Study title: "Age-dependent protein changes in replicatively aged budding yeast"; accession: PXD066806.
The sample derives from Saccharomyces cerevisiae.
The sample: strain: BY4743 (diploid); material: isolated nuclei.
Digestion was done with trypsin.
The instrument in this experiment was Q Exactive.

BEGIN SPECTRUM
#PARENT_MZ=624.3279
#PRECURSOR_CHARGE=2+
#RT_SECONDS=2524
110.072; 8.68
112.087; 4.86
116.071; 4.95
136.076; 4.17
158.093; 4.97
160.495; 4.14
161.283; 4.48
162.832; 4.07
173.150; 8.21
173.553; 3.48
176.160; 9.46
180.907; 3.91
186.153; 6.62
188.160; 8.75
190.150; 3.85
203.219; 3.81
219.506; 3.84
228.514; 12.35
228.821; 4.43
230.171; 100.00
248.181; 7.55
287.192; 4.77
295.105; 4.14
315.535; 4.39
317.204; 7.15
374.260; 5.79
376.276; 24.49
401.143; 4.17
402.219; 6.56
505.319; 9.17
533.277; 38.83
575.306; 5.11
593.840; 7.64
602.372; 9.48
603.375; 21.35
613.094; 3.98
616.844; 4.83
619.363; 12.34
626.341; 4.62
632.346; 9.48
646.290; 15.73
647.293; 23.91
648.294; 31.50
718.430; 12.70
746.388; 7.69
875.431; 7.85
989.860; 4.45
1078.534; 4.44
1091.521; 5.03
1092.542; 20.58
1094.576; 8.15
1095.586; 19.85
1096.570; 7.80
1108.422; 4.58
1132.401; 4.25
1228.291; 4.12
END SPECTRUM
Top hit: (+229.16)-GDEDPEK(+229.16)
Est. probability: 90%
Error: -2.8 ppm
Matched intensity: 29%
Bonds covered: 5 of 6
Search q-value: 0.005
Protein: Dolichyl-phosphate-mannose--protein mannosyltransferase 2 (PMT2, P31382)
Organism: Saccharomyces cerevisiae
Peak assignments: 376.276 = y(1), 505.319 = y(2), 602.372 = y(3), 287.192 = b(1), 402.219 = b(2), 646.290 = b(4), 230.171 = intact tag